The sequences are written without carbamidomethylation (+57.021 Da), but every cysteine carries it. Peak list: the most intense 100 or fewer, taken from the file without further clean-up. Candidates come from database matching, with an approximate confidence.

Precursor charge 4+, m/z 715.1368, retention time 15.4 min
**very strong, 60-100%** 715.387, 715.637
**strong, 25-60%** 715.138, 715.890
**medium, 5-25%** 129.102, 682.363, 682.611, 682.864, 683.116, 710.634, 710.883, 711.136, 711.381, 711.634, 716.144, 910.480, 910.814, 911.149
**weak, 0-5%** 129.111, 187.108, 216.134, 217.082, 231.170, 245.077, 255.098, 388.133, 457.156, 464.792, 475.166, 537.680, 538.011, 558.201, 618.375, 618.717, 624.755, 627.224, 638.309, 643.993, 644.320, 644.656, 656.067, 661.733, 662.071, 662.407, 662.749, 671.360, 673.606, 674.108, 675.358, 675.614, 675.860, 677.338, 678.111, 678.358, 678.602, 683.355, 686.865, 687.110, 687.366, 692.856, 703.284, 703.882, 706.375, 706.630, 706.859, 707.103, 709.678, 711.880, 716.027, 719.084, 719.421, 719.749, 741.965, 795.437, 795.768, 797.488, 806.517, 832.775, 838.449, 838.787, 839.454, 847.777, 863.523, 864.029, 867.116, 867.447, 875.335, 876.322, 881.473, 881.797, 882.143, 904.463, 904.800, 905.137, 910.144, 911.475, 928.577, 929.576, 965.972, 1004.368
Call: KSEEGGDGDEKDKKKANLPKKEKSVL
ID confidence: confident
Mods: none; Calculated monoisotopic mass: 2856.5193 Da; Precursor error: -0.4 ppm; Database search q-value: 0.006; Protein: Plasma membrane calcium-transporting ATPase 1 (ATP2B1, P20020); Measured neutral mass: 2856.518 Da
Interpreted peaks: 710.883 parent-NH3⁴⁺, 711.381 parent-NH3⁴⁺+2i, 711.136 parent-NH3⁴⁺+i, 910.814 y25³⁺+i, 710.634 parent-H2O⁴⁺, 910.480 y25³⁺, 911.149 y25³⁺+2i, 711.634 parent-NH3⁴⁺+3i, 662.071 y17³⁺+i, 911.475 y25³⁺+3i, 719.421 y19³⁺+i, 875.335 b9, 661.733 y17³⁺, 719.084 y19³⁺, 928.577 y8, 795.768 y22³⁺+i, 662.407 y17³⁺+2i, 643.993 b18³⁺, 838.787 y23³⁺+i, 881.473 y24³⁺, 464.792 y8²⁺, 795.437 y22³⁺, 703.284 b7, 929.576 y8+i, 838.449 y23³⁺, 864.029 y15²⁺+i, 537.680 y14³⁺, 863.523 y15²⁺, 216.134 b2, 618.717 y16³⁺, 719.749 y19³⁺+2i, 538.011 y14³⁺+i, 797.488 y14-NH3²⁺, 231.170 y2, 1004.368 b10, 741.965 y13²⁺

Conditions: The biological material was derived from Homo sapiens. Sample details: material: prefrontal cortex, sarkosyl-insoluble filament extract; clinical group: FTLD-TDP type C; extract: sarkosyl-insoluble, chymotrypsin digest; fraction: 1. Proteolysis was carried out with chymotrypsin. Fragment spectra were generated by HCD and measured on Q Exactive Plus.